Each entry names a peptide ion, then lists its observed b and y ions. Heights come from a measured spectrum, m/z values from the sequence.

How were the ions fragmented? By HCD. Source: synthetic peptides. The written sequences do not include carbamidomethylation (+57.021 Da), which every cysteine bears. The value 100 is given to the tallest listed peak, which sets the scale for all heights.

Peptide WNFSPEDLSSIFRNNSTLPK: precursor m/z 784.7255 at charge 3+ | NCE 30
BEGIN PEAKS
(147.113, 10) (y1)
(244.166, 61) (y2)
(301.130, 42) (b2)
(357.250, 5) (y3)
(448.198, 11) (b3)
(535.230, 5) (b4)
(659.372, 3) (y6)
(682.370, 6) (y12++)
(738.912, 12) (y13++)
(796.426, 9) (y14++)
(860.947, 6) (y15++)
(909.473, 100) (y16++)
(952.989, 54) (y17++)
(1026.523, 57) (y18++)
(1076.585, 6) (y9)
(1083.545, 22) (y19++)
END PEAKS

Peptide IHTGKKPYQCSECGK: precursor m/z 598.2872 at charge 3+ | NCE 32
BEGIN PEAKS
(147.113, 4) (y1)
(204.134, 7) (y2)
(251.150, 69) (b2)
(269.161, 3) (b5++)
(352.198, 7) (b3)
(364.165, 11) (y3)
(564.726, 11) (y9++)
(580.240, 8) (y5)
(628.774, 10) (y10++)
(692.821, 3) (y11++)
(721.332, 25) (y12++)
(740.270, 13) (y6)
(771.856, 100) (y13++)
(823.874, 2) (b14++)
(840.385, 6) (y14++)
(868.329, 7) (y7)
(1031.392, 3) (y8)
(1128.445, 43) (y9)
(1256.540, 4) (y10)
END PEAKS

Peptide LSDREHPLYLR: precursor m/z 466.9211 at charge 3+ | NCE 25
BEGIN PEAKS
(175.119, 4) (y1)
(201.123, 1) (b2)
(288.203, 3) (y2)
(331.205, 100) (y5++)
(369.680, 20) (b6++)
(399.735, 1) (y6++)
(418.206, 18) (b7++)
(451.266, 28) (y3)
(474.749, 6) (b8++)
(542.307, 3) (y8++)
(556.280, 2) (b9++)
(564.350, 17) (y4)
(599.820, 7) (y9++)
(601.294, 4) (b5)
(643.336, 30) (y10++)
(661.403, 32) (y5)
(738.353, 67) (b6)
END PEAKS

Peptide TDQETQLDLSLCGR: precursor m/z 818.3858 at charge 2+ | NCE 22
BEGIN PEAKS
(175.119, 4) (y1)
(217.082, 7) (b2)
(232.140, 28) (y2)
(345.140, 22) (b3)
(392.171, 49) (y3)
(474.183, 39) (b4)
(505.255, 34) (y4)
(575.231, 21) (b5)
(581.798, 2) (y10++)
(592.287, 83) (y5)
(646.319, 1) (y11++)
(703.289, 29) (b6)
(705.371, 36) (y6)
(710.348, 45) (y12++)
(767.862, 3) (y13++)
(816.373, 37) (b7)
(820.398, 100) (y7)
(931.400, 19) (b8)
(933.482, 72) (y8)
(1044.484, 28) (b9)
(1061.541, 44) (y9)
(1131.516, 9) (b10)
(1162.589, 52) (y10)
(1244.600, 3) (b11)
(1291.631, 20) (y11)
(1404.631, 3) (b12)
(1419.690, 1) (y12)
END PEAKS

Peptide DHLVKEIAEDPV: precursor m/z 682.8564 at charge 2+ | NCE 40
BEGIN PEAKS
(118.086, 2) (y1)
(215.139, 100) (y2)
(253.093, 78) (b2)
(330.166, 6) (y3)
(361.695, 1) (b6++)
(366.177, 71) (b3)
(418.237, 1) (b7++)
(453.756, 1) (b8++)
(465.246, 19) (b4)
(518.277, 1) (b9++)
(593.341, 2) (b5)
(625.343, 1) (y11++)
(722.383, 7) (b6)
(835.467, 3) (b7)
(906.504, 2) (b8)
(1035.547, 1) (b9)
(1150.574, 1) (b10)
END PEAKS